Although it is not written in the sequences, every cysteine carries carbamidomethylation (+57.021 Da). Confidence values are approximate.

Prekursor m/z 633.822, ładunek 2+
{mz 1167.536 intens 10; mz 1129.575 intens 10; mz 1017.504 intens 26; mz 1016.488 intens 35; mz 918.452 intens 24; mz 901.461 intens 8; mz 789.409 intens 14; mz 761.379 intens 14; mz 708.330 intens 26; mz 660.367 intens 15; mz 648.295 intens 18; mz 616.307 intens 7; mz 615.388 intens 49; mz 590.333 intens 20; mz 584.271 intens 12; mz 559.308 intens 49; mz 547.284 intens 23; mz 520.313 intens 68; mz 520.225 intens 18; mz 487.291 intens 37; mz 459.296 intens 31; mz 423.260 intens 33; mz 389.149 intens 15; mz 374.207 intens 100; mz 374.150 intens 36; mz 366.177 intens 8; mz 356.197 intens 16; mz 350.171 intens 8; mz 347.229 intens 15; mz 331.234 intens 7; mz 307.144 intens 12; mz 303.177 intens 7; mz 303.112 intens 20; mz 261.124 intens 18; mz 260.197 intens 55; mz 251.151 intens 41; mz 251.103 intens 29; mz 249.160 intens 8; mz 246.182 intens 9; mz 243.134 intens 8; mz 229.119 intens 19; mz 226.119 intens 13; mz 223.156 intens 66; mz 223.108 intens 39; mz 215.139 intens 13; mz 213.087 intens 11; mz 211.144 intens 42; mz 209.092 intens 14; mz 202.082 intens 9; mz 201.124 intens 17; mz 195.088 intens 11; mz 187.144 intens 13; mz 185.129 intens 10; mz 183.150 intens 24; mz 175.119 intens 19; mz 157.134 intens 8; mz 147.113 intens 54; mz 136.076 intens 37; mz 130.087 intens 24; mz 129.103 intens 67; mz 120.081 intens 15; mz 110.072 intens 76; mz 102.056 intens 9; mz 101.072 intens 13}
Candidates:
1. HIDLNDPDSIK (confidence 0.99)
Mods: none; Elemental formula: C54H87N15O20; Explained intensity: 34%; Bond coverage: 7 of 10; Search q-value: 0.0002; Protein match: Dystrophin-like (LOC116295253, A0A6P8HTY3); Location: 635-645; Order taken from the database: L4-D6, P7-D8
Ions assigned:
{mz 1167.536 intens 10 (?); mz 1129.575 intens 10 (y10+); mz 1017.504 intens 26 (?); mz 1016.488 intens 35 (y9+); mz 918.452 intens 24 (?); mz 901.461 intens 8 (y8+); mz 789.409 intens 14 (?); mz 761.379 intens 14 (?); mz 708.330 intens 26 (b6+); mz 660.367 intens 15 (?); mz 648.295 intens 18 (?); mz 616.307 intens 7 (?); mz 615.388 intens 49 (?); mz 590.333 intens 20 (?); mz 584.271 intens 12 (?); mz 559.308 intens 49 (y5+); mz 547.284 intens 23 (?); mz 520.313 intens 68 (?); mz 520.225 intens 18 (?); mz 487.291 intens 37 (?); mz 459.296 intens 31 (?); mz 423.260 intens 33 (?); mz 389.149 intens 15 (?); mz 374.207 intens 100 (?); mz 374.150 intens 36 (?); mz 366.177 intens 8 (b3+); mz 356.197 intens 16 (?); mz 350.171 intens 8 (?); mz 347.229 intens 15 (y3+); mz 331.234 intens 7 (?); mz 307.144 intens 12 (?); mz 303.177 intens 7 (?); mz 303.112 intens 20 (?); mz 261.124 intens 18 (?); mz 260.197 intens 55 (y2+); mz 251.151 intens 41 (b2+); mz 251.103 intens 29 (?); mz 249.160 intens 8 (?); mz 246.182 intens 9 (?); mz 243.134 intens 8 (?); mz 229.119 intens 19 (?); mz 226.119 intens 13 (?); mz 223.156 intens 66 (a2+); mz 223.108 intens 39 (?); mz 215.139 intens 13 (?); mz 213.087 intens 11 (?); mz 211.144 intens 42 (?); mz 209.092 intens 14 (?); mz 202.082 intens 9 (?); mz 201.124 intens 17 (?); mz 195.088 intens 11 (?); mz 187.144 intens 13 (?); mz 185.129 intens 10 (?); mz 183.150 intens 24 (?); mz 175.119 intens 19 (?); mz 157.134 intens 8 (?); mz 147.113 intens 54 (y1+); mz 136.076 intens 37 (?); mz 130.087 intens 24 (y1-NH3+); mz 129.103 intens 67 (y1-H2O+); mz 120.081 intens 15 (?); mz 110.072 intens 76 (immonium H); mz 102.056 intens 9 (?); mz 101.072 intens 13 (?)}

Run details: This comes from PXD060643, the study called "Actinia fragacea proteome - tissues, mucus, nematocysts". The biological material was derived from Actinia fragacea. Conditions of this sample: extract: SDT buffer protein extract, trypsin digest. The protease here was trypsin. Instrument and fragmentation method: Q Exactive HF, HCD.